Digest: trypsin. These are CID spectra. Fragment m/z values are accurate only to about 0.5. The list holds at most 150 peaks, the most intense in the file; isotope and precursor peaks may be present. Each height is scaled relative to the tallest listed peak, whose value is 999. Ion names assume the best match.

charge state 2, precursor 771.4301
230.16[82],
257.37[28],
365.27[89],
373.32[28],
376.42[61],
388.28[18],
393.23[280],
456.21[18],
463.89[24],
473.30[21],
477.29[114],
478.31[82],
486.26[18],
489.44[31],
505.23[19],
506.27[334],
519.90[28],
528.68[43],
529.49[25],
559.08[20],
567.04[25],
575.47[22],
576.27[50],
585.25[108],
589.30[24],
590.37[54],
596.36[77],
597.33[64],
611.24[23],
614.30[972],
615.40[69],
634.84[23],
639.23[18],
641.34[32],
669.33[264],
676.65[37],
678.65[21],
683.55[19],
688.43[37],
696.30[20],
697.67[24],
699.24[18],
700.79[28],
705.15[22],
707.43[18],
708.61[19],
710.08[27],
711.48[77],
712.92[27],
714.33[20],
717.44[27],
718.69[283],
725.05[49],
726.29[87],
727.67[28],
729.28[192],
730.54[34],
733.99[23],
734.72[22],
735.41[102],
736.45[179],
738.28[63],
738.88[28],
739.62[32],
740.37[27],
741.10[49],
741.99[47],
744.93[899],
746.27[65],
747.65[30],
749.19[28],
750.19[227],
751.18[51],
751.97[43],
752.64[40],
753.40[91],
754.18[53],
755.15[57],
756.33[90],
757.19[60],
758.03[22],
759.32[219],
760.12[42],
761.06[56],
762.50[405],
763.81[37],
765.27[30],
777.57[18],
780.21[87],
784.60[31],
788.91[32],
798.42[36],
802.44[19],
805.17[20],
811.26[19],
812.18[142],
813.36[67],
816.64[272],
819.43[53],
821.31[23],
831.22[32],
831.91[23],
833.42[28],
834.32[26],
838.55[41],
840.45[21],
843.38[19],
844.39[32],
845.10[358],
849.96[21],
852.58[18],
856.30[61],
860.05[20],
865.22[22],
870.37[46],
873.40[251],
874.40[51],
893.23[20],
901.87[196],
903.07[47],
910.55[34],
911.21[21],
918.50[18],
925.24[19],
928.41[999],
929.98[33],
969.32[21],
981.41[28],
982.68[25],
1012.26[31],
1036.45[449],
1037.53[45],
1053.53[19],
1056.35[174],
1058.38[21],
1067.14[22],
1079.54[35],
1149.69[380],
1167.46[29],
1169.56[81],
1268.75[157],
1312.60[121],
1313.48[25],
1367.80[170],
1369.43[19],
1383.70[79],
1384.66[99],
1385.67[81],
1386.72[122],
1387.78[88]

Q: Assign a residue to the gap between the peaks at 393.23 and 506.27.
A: The gap is 113.04, which matches leucine or isoleucine (L/I), residue mass 113.08.

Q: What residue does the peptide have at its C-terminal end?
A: Arginine, symbol R.

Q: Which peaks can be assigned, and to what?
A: b6 (928.41); y5 (614.30); y9 (1036.45); p-H2O 2+ (762.50); y10 (1149.69); b2 (506.27); b1 (393.23); b3 (669.33); y8 (873.40); y6 (729.28); b7 (1056.35); b10 (1367.80); b9 (1268.75); a1 or y6 2+ (365.27); b4 (726.29); b8 (1169.56); y5 iso1 (615.40); y8 iso1 (874.40); y9 iso1 (1037.53); y7-H2O (798.42); a3 (641.34); y3 (373.32); y4 (486.26)

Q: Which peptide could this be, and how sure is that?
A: (+229.16)-YLYGSDQLVVR, high, 99%

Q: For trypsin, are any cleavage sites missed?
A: Count: 0.